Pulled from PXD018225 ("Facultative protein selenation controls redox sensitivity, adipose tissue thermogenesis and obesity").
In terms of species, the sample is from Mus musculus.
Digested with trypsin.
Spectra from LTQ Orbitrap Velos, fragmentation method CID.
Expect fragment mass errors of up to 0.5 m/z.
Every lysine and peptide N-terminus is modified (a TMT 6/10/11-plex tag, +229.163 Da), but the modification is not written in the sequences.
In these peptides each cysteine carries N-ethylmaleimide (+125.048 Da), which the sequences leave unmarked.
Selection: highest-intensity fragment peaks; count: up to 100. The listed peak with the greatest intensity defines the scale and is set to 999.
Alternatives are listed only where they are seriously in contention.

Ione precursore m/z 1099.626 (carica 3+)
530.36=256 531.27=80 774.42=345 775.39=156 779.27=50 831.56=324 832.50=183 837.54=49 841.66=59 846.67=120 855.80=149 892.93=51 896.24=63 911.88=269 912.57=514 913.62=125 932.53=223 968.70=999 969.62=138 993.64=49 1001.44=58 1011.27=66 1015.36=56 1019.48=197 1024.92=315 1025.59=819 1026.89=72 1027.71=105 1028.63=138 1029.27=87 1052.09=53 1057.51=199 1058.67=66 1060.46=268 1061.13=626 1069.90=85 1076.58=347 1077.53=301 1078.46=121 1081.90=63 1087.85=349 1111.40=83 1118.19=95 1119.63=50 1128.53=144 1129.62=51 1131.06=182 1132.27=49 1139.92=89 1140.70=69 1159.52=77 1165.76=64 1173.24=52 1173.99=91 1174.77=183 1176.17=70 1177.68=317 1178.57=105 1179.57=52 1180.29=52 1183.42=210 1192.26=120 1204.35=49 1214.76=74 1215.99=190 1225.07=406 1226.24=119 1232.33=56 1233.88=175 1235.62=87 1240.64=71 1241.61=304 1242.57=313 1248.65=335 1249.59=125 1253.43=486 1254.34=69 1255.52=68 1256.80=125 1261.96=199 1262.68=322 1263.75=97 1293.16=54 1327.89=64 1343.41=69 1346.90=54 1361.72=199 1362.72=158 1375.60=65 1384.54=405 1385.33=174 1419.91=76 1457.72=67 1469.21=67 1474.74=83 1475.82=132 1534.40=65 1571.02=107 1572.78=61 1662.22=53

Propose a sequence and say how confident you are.
* MVLLQGGEALPFSHLILATGSTGPFPGK, 99%

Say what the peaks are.
530.36 y3, 531.27 y3 isotope, 774.42 y5, 775.39 y5 isotope, 831.56 y6, 832.50 y6 isotope, 846.67 b14-H2O^2+, 855.80 b14^2+, 911.88 b15^2+, 932.53 y7, 968.70 b16^2+, 1019.48 y8, 1025.59 b17^2+, 1028.63 y18^2+, 1057.51 b8, 1058.67 b8 isotope, 1060.46 b18^2+, 1076.58 y9, 1077.53 y9 isotope, 1111.40 b19^2+, 1128.53 b9, 1129.62 b9 isotope, 1139.92 b20^2+, 1159.52 y10-H2O, 1176.17 y21-H2O^2+, 1177.68 y10, 1178.57 y10 isotope, 1183.42 b21^2+, 1233.88 b22^2+, 1241.61 b10, 1242.57 y23^2+, 1248.65 y11, 1249.59 y11 isotope, 1262.68 b23^2+, 1361.72 y12, 1384.54 b25^2+, 1474.74 y13, 1572.78 b13